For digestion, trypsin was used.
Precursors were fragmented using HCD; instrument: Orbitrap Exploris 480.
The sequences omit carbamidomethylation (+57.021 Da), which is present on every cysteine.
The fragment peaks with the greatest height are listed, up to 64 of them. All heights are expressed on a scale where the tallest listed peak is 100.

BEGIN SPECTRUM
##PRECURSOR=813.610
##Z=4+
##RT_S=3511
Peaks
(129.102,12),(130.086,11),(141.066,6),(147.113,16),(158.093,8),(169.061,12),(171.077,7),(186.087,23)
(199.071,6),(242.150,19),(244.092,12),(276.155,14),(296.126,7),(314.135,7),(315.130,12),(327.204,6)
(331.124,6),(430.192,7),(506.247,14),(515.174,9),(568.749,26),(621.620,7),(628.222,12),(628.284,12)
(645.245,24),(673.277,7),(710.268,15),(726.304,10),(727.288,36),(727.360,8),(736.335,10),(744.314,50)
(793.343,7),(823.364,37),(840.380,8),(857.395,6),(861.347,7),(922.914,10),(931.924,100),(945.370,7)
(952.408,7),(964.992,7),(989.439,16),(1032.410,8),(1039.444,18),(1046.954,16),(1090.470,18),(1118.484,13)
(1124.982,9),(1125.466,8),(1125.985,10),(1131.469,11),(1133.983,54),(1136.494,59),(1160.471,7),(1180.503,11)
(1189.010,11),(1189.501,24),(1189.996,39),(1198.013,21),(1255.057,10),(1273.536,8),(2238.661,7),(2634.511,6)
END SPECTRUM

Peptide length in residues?
Length: 29 residues.

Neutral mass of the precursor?
3250.411 Da, i.e. (m/z − 1.00728) × 4.

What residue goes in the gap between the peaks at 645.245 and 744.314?
Measured gap 99.069 versus residue mass 99.068: a match to valine (V).

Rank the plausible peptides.
ANESENVIQSSDDPMQRDVPSESTETEEK (confidence 99%)

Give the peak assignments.
129.102 -> y1-H2O | 130.086 -> y1-NH3 | 147.113 -> y1 | 158.093 -> a2 | 169.061 -> b2-NH3 | 186.087 -> b2 | 242.150 -> int IQ | 244.092 -> int NE | 276.155 -> y2 | 296.126 -> int PSE-H2O | 314.135 -> int PSE | 315.130 -> b3 | 327.204 -> int NVI | 331.124 -> int NES | 430.192 -> int SENV | 506.247 -> y4 | 568.749 -> y10 2+ | 621.620 -> y16 3+ | 628.222 -> b6-NH3 | 628.284 -> int PMQRD | 645.245 -> b6 | 726.304 -> b7-H2O | 727.288 -> b7-NH3 | 727.360 -> int PMQRDV | 736.335 -> y6 | 744.314 -> b7 | 823.364 -> y7 | 840.380 -> b8-NH3 | 857.395 -> b8 | 922.914 -> y16-H2O 2+ | 931.924 -> y16 2+ | 952.408 -> y8 | 989.439 -> y17 2+ | 1039.444 -> y9 | 1046.954 -> y18 2+ | 1090.470 -> y19 2+ | 1118.484 -> y10-H2O | 1124.982 -> y20-H2O 2+ | 1125.466 -> y20-NH3 2+ | 1133.983 -> y20 2+ | 1136.494 -> y10 | 1189.010 -> y21-H2O 2+ | 1189.501 -> y21-NH3 2+ | 1189.996 -> y21-NH3 2+ M+1 | 1198.013 -> y21 2+

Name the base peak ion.
m/z 931.924 = y16 2+; the last 16 residues (PMQRDVPSESTETEEK), charge 2+.

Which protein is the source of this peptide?
Venom dipeptidyl peptidase 4 (LOC113501552, A0A7E5WD01), residues 204 to 232.